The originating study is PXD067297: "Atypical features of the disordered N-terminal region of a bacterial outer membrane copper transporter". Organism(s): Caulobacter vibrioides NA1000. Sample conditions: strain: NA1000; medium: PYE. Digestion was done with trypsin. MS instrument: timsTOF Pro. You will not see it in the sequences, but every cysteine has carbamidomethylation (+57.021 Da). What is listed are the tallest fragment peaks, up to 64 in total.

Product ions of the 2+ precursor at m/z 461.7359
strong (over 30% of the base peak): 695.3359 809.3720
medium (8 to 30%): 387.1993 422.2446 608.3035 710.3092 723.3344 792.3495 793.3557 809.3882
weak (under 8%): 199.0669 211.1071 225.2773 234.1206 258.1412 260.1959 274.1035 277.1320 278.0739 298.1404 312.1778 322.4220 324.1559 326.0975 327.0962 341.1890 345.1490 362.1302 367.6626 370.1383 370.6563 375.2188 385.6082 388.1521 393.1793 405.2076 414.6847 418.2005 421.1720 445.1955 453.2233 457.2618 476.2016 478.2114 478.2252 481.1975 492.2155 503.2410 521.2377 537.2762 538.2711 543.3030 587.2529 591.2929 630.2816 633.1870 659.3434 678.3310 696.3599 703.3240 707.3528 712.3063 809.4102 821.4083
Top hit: LNSADFQK - near certain
PTMs: none
Formula: C40H63N11O14
Calculated mass: 921.4556 Da
Error: +1.8 ppm
Share of listed intensity explained: 43%
Backbone bonds with an ion: 5 of 7
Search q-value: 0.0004
Protein: NADH-dependent flavin oxidoreductase (CCNA_03179, A0A0H3CAY7)
Residues: 229-236
Species: Caulobacter vibrioides
Precursor neutral mass: 921.457 Da
Order not fixed by the main ion series: F6-K8
Fragment annotation:
y6: 695.3359
y7: 809.3720
y5: 608.3035
y7-NH3: 792.3495
y3: 422.2446
y4: 537.2762
int(SADF): 421.1720
y2-NH3: 258.1412
int(SAD): 274.1035
b2-NH3: 211.1071
precursor-NH3 2+: 453.2233
b3-NH3: 298.1404
b6-H2O: 630.2816
y3-NH3: 405.2076